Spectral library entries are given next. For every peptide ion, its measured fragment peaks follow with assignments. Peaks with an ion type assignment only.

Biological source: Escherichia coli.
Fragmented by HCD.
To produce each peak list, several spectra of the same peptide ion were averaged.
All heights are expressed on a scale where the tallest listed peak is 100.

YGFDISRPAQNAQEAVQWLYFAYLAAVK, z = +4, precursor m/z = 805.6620
1) 1045.578/100 = y9
2) 882.515/63 = y8
3) 824.895/48 = b15 2+
4) 735.445/46 = y7
5) 789.375/41 = b14 2+
6) 664.409/32 = y6
7) 1158.663/27 = y10
8) 839.410/26 = b7
9) 938.460/24 = b17 2+
10) 388.258/21 = y4
11) 1344.744/21 = y11
12) 229.157/19 = y2-NH3
13) 874.430/19 = b16 2+
14) 724.854/17 = b13 2+
15) 1031.500/16 = b18 2+
16) 1320.643/16 = b12
17) 317.221/15 = y3
18) 816.385/14 = b15-NH3 2+
19) 483.189/13 = b4
20) 501.343/13 = y5
21) 660.824/11 = b12 2+
22) 1135.561/11 = b10
23) 228.136/11 = internal-VQ
24) 221.094/10 = b2
Confidence: 99%